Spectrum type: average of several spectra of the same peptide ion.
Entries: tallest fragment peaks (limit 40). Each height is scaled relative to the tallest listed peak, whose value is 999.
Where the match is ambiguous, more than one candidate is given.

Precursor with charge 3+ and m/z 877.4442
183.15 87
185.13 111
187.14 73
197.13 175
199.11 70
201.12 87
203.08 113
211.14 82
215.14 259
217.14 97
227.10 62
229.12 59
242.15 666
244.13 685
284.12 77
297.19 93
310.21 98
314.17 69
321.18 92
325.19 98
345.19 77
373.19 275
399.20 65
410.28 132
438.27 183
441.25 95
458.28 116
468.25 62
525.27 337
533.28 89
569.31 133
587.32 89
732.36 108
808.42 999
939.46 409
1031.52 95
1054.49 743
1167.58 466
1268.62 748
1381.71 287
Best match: [Biotin]-YFALRGIAMLTIDMPSVGFSSK
Reliability: high, 90%
Runners-up: none
Modified residues: biotinylation on the N-terminus | Molecular formula: C120H188N28O32S3 | Calculated mass: 2629.3107 Da | Residues the ladder does not order: Y1-M9, P15-V17, S20-K22
Peak labels:
| m/z | ion |
|---|---|
| 808.42 | y8 |
| 1268.62 | y12 |
| 1054.49 | y10 |
| 244.13 | internal SVG |
| 242.15 | internal GIA |
| 1167.58 | y11 |
| 939.46 | y9 |
| 525.27 | y5 |
| 1381.71 | y13 |
| 373.19 | internal GIAM |
| 215.14 | internal LT |
| 197.13 | internal LT-H2O |
| 203.08 | internal AM |
| 185.13 | internal AL |
| 321.18 | y3 |
| 201.12 | internal ID-CO |
| 187.14 | internal LT-CO |
| 468.25 | y4 |
| 229.12 | internal ID |

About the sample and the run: Organism of origin: Escherichia coli. Fragmented by HCD.